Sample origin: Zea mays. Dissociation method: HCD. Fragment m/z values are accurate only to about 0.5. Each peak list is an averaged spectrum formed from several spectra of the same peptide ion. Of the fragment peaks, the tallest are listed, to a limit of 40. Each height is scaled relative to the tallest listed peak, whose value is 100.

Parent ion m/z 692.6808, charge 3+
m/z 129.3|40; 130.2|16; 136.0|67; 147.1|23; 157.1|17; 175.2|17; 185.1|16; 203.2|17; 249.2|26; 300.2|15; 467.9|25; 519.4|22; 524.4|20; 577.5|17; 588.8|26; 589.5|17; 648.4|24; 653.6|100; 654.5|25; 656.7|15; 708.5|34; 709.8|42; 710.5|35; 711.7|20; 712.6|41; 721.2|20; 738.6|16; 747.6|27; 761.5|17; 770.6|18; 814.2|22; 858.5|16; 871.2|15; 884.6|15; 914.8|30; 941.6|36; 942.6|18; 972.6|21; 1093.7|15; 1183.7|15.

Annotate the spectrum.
{"y1": 147.1, "y7": 747.6, "y8": 884.6, "y9": 941.6, "y11": 1183.7, "y13(2+)": 721.2, "y14(2+)": 770.6, "y15(2+)": 814.2, "y16(2+)": 871.2, "y17(2+)": 914.8, "b2": 249.2, "y1-18": 129.3, "y14-18(2+)": 761.5, "y9 13C": 942.6}

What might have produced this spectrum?
M[+15.9949]TSNSVQEELGHSLLSSIK
Chance of being right: 99%

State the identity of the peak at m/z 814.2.
m/z 814.2, ion y15(2+), the last 15 residues (SVQEELGHSLLSSIK), charge 2+.

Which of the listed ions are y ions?
y1, y7, y8, y9, y11, y13, y14, y15, y16 and y17.

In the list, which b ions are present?
b2.